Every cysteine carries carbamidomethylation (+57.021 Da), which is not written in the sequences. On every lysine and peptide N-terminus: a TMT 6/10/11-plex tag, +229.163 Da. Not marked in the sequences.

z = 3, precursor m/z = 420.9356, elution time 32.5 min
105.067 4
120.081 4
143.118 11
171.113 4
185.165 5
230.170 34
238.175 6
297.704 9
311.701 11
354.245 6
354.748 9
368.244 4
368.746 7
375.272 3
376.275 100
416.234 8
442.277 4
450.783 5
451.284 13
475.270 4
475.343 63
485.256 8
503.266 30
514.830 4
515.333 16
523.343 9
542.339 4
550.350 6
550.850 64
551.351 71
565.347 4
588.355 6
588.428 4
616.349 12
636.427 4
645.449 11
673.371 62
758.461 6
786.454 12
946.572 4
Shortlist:
1) GESLGLVK, 0.99
PTMs: only the fixed ones
Mass error: -0.4 ppm
Matched intensity: 58%
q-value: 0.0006
Source protein: Pyruvate:ferredoxin oxidoreductase (nifJ, A0ABX6NC80)
Position in protein: 294-301
Measured neutral mass: 1259.785 Da
Identified fragments:
y1 376.275
y2 475.343
y2 2+ 238.175
y3 588.428
y4 645.449
b2 416.234
b3 503.266
b4 616.349
b5 673.371
b6 786.454
b3-H2O 485.256
a3 475.270
a4 588.355
a6 758.461
LG-CO internal 143.118
LG internal 171.113
intact tag 230.170

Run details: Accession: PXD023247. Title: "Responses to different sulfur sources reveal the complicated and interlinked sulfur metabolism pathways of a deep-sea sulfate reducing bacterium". In terms of species, the sample is from Oceanidesulfovibrio marinus. Sample details: run type: fraction series; strain: CS1; material: cells. Proteins were proteolysed with trypsin. The instrument in this experiment was Q Exactive Plus; ions were fragmented by HCD.